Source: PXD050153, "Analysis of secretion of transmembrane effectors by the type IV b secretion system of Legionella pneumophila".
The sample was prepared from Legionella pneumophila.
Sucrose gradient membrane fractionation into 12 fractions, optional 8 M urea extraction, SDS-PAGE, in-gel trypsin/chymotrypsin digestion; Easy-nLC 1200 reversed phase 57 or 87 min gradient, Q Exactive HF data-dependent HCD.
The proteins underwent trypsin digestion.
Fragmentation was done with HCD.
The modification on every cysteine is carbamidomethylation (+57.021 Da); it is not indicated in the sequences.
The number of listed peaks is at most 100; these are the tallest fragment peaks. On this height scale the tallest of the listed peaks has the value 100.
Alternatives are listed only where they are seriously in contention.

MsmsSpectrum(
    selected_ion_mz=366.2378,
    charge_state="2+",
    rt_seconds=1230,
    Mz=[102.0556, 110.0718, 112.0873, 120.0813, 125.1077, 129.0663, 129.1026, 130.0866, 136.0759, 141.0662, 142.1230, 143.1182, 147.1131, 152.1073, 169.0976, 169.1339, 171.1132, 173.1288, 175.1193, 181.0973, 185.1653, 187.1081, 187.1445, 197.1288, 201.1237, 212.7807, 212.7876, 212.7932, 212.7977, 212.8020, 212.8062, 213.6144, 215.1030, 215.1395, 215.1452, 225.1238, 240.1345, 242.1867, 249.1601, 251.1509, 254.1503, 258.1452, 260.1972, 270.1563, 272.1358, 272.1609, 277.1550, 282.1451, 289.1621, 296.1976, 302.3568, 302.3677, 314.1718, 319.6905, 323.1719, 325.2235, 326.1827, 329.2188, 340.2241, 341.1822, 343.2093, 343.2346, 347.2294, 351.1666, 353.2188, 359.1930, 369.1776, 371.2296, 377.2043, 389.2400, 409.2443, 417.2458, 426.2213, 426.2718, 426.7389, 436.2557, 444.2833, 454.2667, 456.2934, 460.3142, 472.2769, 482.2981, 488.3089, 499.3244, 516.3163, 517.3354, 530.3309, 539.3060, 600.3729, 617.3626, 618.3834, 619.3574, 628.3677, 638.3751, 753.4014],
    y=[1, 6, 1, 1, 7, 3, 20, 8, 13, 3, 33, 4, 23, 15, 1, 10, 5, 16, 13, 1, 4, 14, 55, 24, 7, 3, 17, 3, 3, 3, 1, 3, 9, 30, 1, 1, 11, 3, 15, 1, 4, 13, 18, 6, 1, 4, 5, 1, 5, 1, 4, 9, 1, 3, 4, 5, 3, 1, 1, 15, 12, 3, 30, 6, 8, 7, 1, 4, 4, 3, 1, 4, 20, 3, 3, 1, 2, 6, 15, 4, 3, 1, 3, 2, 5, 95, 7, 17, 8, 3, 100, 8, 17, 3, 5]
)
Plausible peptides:
  LTGISIK (confidence 0.99)
Mods: none; Chemical formula: C33H62N8O10; Monoisotopic mass: 730.4589 Da; Precursor mass error: +2.9 ppm; Bonds covered: 6 of 6; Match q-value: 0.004; Neutral mass: 730.461 Da; Cleavage: one end was not made by the enzyme
Identified fragments:
y6: 618.38
y5: 517.34
a2: 187.14
y3: 347.23
b2: 215.14
b2-H2O: 197.13
y1: 147.11
y1-H2O: 129.10
y2: 260.20
int IS-CO: 173.13
int GIS: 258.15
int GIS-H2O: 240.13
y6-H2O: 600.37
y1-NH3: 130.09
int TGIS: 359.19
int IS: 201.12
b5-H2O: 454.27
int GI: 171.11
int GI-CO: 143.12
b3: 272.16
int GISI: 371.23
y4: 460.31
b3-H2O: 254.15
y2-H2O: 242.19
b5: 472.28
a5: 444.28
y5-H2O: 499.32
y3-H2O: 329.22